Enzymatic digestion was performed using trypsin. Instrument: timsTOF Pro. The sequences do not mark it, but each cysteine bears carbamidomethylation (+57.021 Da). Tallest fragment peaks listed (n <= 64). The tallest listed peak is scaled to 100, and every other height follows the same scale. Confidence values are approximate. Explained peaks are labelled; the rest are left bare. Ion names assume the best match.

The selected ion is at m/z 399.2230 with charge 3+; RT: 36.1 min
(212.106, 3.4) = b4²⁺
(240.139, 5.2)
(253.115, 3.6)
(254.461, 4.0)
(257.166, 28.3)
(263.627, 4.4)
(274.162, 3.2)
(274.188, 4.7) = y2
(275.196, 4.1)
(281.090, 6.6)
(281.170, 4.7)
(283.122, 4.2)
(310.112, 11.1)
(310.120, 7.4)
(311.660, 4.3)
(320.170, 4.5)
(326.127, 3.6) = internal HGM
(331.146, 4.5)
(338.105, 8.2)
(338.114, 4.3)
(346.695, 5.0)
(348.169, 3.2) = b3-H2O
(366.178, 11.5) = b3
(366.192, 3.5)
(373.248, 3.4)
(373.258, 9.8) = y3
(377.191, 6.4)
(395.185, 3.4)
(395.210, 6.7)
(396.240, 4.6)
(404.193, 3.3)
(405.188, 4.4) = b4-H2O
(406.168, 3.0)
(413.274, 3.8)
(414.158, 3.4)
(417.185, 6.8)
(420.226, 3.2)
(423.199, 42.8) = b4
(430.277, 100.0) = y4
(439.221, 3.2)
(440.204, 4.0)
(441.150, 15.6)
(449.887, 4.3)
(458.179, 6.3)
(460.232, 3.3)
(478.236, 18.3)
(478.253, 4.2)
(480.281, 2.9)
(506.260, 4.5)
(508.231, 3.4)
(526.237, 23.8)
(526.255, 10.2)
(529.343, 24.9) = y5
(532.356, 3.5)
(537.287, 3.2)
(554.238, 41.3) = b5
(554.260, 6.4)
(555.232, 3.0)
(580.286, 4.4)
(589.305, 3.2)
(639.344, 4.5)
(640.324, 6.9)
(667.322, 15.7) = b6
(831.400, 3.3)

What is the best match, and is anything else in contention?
{"LDHGMIVGVVR": "confident"}